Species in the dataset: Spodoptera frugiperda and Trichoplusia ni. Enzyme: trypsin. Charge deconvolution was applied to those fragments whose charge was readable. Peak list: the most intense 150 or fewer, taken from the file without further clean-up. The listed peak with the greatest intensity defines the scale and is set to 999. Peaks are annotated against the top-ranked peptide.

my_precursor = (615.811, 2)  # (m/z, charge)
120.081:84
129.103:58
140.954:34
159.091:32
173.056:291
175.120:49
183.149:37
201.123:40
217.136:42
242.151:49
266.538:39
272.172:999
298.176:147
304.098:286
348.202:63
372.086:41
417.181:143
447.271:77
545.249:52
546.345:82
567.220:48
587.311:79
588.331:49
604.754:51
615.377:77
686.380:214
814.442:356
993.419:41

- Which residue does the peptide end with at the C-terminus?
  Arginine, i.e. R.

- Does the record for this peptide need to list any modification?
  Yes, it bears carbamylation on the N-terminus.

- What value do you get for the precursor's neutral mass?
  1229.607 Da. Working: subtract the proton mass 1.00728 from the m/z, then multiply by 2.

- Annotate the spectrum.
  173.056 = b1, 175.120 = y1, 201.123 = internal LS, 242.151 = internal IQ, 272.172 = y2, 304.098 = b2, 417.181 = b3, 545.249 = b4, 587.311 = y5, 686.380 = y6, 814.442 = y7

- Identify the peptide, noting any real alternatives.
  - [Carbamyl]-EMIQVLSDPR, probability 0.90

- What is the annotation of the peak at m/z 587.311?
  It is y5 at m/z 587.311: the last 5 residues (LSDPR), charge 1+.

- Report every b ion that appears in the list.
  b1, b2, b3 and b4.